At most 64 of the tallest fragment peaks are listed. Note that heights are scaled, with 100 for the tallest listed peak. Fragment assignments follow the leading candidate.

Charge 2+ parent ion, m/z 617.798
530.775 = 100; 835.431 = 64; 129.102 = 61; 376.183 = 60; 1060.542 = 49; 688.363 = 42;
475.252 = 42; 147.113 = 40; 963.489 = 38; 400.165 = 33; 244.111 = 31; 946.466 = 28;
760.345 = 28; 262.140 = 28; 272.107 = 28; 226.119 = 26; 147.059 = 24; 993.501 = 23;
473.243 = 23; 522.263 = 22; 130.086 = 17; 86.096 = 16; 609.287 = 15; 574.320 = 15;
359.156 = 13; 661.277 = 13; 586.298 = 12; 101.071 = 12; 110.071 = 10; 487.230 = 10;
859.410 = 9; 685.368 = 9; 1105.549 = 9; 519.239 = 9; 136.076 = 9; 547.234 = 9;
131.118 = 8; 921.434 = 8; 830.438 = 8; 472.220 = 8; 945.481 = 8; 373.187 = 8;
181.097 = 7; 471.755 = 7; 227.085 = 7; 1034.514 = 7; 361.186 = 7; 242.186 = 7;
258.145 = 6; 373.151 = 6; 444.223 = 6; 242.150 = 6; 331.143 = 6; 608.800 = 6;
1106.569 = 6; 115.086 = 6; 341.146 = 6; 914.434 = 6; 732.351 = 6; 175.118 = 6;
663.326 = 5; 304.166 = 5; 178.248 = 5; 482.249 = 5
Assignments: 147.113 = y1; 262.140 = y2; 376.183 = y3; 475.252 = y4; 574.320 = y5; 688.363 = y6; 835.431 = y7; 963.489 = y8; 482.249 = y8 2+; 1060.542 = y9; 530.775 = y9 2+; 272.107 = b2; 400.165 = b3; 547.234 = b4; 661.277 = b5; 760.345 = b6; 859.410 = b7; 129.102 = y1-H2O; 130.086 = y1-NH3; 359.156 = y3-NH3; 945.481 = y8-H2O; 946.466 = y8-NH3; 473.243 = y8-H2O 2+; 522.263 = y9-NH3 2+; 147.059 = a1; 244.111 = a2; 519.239 = a4; 732.351 = a6; 609.287 = precursor-NH3 2+; 226.119 = internal-PQ; 361.186 = internal-FNV; 373.187 = internal-PQF; 487.230 = internal-PQFN; 586.298 = internal-PQFNV; 685.368 = internal-PQFNVV; 101.071 = imm(Q)
Candidates, best first: {"(carb)-MPQFNVVNDK": "75%"}
Observed mass: 1233.581 Da

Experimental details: The sample was sourced from Prevotella intermedia ATCC 25611 = DSM 20706. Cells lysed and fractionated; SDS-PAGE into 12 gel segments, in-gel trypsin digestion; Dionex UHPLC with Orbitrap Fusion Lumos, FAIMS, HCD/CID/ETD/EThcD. The sample: strain: ATCC 25611. The protease used was trypsin. The data come from Orbitrap Fusion Lumos.